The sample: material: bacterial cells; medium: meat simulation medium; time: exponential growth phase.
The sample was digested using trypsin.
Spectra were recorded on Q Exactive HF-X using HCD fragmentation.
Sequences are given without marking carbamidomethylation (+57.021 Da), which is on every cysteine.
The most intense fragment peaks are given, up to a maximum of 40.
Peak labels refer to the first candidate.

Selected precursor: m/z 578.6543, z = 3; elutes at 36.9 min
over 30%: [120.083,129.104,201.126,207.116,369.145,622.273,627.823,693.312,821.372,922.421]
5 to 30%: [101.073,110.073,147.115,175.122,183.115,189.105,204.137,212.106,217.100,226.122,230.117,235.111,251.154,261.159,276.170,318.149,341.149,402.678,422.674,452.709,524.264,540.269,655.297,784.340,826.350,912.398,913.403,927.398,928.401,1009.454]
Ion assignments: -
Possible peptides: none found